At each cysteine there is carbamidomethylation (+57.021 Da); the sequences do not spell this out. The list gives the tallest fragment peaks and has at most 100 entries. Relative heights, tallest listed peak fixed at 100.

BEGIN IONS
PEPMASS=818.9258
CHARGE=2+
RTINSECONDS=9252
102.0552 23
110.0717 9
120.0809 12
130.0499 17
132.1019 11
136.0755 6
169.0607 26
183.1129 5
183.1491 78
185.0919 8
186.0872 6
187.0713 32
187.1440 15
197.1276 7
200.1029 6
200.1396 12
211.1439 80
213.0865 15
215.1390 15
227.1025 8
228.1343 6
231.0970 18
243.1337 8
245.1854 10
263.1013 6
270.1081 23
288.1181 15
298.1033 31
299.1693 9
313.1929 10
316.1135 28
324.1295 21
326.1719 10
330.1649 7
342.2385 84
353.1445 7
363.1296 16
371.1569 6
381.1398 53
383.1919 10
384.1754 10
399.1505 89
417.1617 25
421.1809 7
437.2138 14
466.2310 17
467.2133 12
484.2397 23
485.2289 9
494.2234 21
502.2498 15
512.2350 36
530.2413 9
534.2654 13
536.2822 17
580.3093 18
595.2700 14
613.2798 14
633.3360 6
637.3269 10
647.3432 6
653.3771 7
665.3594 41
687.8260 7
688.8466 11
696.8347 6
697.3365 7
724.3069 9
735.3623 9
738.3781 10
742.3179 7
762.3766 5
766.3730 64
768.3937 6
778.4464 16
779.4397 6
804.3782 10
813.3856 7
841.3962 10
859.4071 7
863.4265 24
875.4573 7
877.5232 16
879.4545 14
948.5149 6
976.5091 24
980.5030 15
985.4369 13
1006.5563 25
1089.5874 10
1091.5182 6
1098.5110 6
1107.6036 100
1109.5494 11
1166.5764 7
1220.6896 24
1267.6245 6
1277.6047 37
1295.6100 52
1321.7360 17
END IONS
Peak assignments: 102.06 a1, 110.07 H immonium, 132.10 y1, 169.06 b2-18, 183.15 internal PI-28, 187.07 b2, 187.14 internal TI-28, 197.13 internal TI-18, 211.14 internal PI, 213.09 internal ET-18, 215.14 internal TI, 227.10 internal EP, 231.10 internal ET, 245.19 y2, 288.12 a3, 298.10 b3-18, 316.11 b3, 324.13 internal HGE, 330.16 internal TEV, 342.24 y3, 399.15 b4-18, 417.16 b4, 421.18 internal HGEP, 437.21 internal IHGE, 502.25 a5, 512.24 b5-18, 530.24 b5, 613.28 b6-18, 665.36 y6, 687.83 b13-18^2, 696.83 b13^2, 697.34 b13^2 iso1, 742.32 b7-18, 778.45 y7, 841.40 b8-18, 859.41 b8, 1006.56 y9, 1089.59 y10-18, 1107.60 y10, 1109.55 b10, 1166.58 b11, 1220.69 y11, 1267.62 a12, 1277.60 b12-18, 1295.61 b12, 1321.74 y12
Call: EGETITEVIHGEPII (prob. 0.99)
Mods: none
Molecular formula: C72H117N17O26
Monoisotopic mass: 1635.8356 Da
Mass error: +0.9 ppm
Share of listed intensity explained: 62%
Organism: Homo sapiens
Neutral mass: 1635.837 Da
Order taken from the database: E1-G2, E7-V8

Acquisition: The sample was sourced from Homo sapiens. Dissociation method: HCD.